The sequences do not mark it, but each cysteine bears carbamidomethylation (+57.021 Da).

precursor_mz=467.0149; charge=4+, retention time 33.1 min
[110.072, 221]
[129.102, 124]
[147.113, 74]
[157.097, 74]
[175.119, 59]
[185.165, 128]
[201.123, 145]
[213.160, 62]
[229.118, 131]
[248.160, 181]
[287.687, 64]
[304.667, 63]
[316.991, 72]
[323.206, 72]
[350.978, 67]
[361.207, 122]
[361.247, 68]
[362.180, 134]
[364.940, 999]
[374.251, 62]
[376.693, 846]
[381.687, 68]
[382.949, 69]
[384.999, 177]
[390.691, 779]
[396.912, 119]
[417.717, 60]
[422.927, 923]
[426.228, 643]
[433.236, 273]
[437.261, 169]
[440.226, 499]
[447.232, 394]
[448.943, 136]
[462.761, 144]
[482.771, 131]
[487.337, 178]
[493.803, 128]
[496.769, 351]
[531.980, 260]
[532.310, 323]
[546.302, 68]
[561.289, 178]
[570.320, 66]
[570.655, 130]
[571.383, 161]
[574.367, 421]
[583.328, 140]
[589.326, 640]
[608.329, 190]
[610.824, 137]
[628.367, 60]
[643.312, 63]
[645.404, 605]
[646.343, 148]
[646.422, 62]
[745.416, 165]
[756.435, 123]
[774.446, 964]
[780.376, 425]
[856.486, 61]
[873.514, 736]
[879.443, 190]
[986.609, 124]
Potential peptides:
* VGDLRNSHIVEASIRAK - 0.99
Elemental formula: C79H137N27O25
Precursor mass error: +1.4 ppm
Bonds covered: 11 of 16
Precursor neutral mass: 1864.030 Da
Residues whose order the peaks leave open: L4-H8, R15-A16
Peaks accounted for:
y_7 774.446
y_8 873.514
y_16(3+) 589.326
y_6 645.404
b_8(2+) 440.226
y_5 574.367
b_9(2+) 496.769
y_14(3+) M+1 532.310
y_14(3+) 531.980
imm(H) 110.072
b_8 879.443
y_4 487.337
y_8(2+) 437.261
b_12(2+) 646.343
y_2-NH3 201.123
parent-NH3(4+) 462.761
b_11(2+) 610.824
int DL 229.118
y_15(3+) M+1 570.655
int IV-CO 185.165
y_9(2+) 493.803
a_2 129.102
y_9 986.609
y_7-H2O 756.435
y_1 147.113
b_2 157.097
y_6(2+) 323.206
b_10(2+) 546.302
y_15(3+) 570.320
y_5(2+) 287.687
y_3 374.251
int IV 213.160
y_8-NH3 856.486

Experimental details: The sample was taken from Homo sapiens. The digestion used trypsin. Which fragmentation method? HCD.